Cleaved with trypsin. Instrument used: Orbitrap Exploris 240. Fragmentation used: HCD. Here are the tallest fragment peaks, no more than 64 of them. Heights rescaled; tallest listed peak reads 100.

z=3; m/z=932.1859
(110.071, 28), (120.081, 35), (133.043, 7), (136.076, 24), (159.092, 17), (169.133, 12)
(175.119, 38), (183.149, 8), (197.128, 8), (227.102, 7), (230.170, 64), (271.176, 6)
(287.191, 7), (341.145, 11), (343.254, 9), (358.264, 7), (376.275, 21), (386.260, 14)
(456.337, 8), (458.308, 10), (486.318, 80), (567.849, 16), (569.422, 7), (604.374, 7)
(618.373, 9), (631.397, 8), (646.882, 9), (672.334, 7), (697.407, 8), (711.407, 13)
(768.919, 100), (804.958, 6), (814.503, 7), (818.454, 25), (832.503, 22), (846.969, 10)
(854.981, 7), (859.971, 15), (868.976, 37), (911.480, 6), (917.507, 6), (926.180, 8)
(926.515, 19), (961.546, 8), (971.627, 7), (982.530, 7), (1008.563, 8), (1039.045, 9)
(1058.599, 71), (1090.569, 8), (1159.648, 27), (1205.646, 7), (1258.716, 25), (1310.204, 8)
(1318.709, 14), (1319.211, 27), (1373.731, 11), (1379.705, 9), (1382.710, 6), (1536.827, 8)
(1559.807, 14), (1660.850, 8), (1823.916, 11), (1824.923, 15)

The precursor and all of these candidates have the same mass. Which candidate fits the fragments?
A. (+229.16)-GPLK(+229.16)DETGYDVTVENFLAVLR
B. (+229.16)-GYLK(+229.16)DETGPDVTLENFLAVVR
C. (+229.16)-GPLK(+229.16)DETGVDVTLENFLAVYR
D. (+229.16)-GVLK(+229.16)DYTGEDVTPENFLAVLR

(D)

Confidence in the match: 99%
Ion assignments:
175.119,y1
458.308,y4
832.503,y7
961.546,y8
1058.599,y9
1159.648,y10
1258.716,y11
1373.731,y12
1559.807,y14
1660.850,y15
1823.916,y16
287.191,b1
386.260,b2
971.627,b5
486.318,b5^2
567.849,b6^2
618.373,b7^2
646.882,b8^2
711.407,b9^2
1536.827,b10
768.919,b10^2
818.454,b11^2
868.976,b12^2
917.507,b13^2
1039.045,b15^2
271.176,y2-NH3
859.971,b12-H2O^2
358.264,a2
926.180,parent-H2O^3
926.515,parent-NH3^3
227.102,internal PE
341.145,internal PEN
672.334,internal PENFLA
120.081,immonium F
136.076,immonium Y
230.170,cleaved tag
1824.923,y16 M+1